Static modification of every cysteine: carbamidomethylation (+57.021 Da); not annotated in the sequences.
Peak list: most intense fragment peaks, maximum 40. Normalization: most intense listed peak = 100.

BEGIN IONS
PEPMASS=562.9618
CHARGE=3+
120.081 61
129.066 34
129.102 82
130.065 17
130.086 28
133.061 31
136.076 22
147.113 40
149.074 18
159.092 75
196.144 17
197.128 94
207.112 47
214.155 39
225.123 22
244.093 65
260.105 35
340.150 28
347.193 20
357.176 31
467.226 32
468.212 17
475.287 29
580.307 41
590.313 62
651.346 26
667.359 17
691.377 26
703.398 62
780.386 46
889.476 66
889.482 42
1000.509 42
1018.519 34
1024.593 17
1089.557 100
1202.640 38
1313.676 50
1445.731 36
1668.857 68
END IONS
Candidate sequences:
* QIDQLAEWLDKAEK	0.99
Modifications: none
Molecular formula: C75H119N19O25
Backbone bonds with an ion: 11 of 13
Protein: Calponin-homology (CH) domain-containing protein (NEMVEDRAFT_v1g105300, A7S5D1)
Protein's organism: Nematostella vectensis
Residues the ladder does not order: Q1-I2, A12-E13
Peak identities: 147.113 y(1); 347.193 y(3); 475.287 y(4); 590.313 y(5); 703.398 y(6); 889.476 y(7); 1018.519 y(8); 1089.557 y(9); 1202.640 y(10); 1445.731 y(12); 357.176 b(3); 129.102 y(1)-H2O; 130.086 y(1)-NH3; 1000.509 y(8)-H2O; 1313.676 y(11)-NH3; 225.123 b(2)-NH3; 340.150 b(3)-NH3; 467.226 b(4)-H2O; 468.212 b(4)-NH3; 580.307 b(5)-H2O; 651.346 b(6)-H2O; 780.386 b(7)-H2O; 214.155 a(2); 244.093 int DQ; 159.092 W immonium

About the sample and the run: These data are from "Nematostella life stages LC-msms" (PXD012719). Sample species: Nematostella vectensis. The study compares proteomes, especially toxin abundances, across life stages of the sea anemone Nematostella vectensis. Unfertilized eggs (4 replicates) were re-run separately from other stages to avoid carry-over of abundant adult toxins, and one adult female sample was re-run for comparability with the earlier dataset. Digest: trypsin. The instrument was Q Exactive. Where isotope peaks gave a fragment's charge, it was converted to its singly charged m/z.